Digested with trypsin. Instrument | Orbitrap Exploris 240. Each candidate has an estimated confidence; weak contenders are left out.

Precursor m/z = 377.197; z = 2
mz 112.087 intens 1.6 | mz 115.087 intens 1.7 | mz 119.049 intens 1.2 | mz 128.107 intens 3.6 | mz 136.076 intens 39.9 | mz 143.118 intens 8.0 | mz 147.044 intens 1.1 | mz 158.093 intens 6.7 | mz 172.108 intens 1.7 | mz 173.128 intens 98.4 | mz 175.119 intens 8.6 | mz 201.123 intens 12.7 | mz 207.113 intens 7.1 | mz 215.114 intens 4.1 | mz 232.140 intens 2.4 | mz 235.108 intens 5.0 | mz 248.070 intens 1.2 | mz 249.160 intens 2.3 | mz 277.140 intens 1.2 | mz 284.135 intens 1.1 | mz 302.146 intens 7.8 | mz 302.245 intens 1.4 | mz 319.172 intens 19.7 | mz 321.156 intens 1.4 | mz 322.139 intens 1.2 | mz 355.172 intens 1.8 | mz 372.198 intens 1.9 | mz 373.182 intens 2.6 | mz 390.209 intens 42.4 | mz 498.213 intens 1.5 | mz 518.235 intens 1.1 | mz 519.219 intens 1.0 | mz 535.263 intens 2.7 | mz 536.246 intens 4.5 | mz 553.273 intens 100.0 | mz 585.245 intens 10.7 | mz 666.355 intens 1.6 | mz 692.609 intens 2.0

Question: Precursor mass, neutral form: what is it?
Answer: (m/z − 1.00728) × 2 = 752.379 Da.

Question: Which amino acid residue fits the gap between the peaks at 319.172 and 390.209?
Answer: The separation is 71.037, consistent with alanine (A) at residue mass 71.037.

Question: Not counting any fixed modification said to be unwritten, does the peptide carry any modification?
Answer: No, none to report.

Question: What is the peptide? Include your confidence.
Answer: SLYASGR
Estimated confidence: 0.99

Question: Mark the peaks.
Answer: 175.12 is y1, 232.14 is y2, 319.17 is y3, 390.21 is y4, 553.27 is y5, 277.14 is y5++, 666.36 is y6, 201.12 is b2, 158.09 is y1-NH3, 215.11 is y2-NH3, 302.15 is y3-NH3, 372.20 is y4-H2O, 373.18 is y4-NH3, 535.26 is y5-H2O, 536.25 is y5-NH3, 173.13 is a2, 207.11 is internal YA-CO, 235.11 is internal YA, 322.14 is internal YAS, 112.09 is R-NH3 immonium, 136.08 is Y immonium

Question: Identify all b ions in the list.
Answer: b2.

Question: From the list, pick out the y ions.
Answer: y1, y2, y3, y4, y5 and y6.

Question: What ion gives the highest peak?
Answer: Ion: y5. m/z: 553.273. Corresponds to the last 5 residues (YASGR), charge 1+.

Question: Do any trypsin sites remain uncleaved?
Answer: No.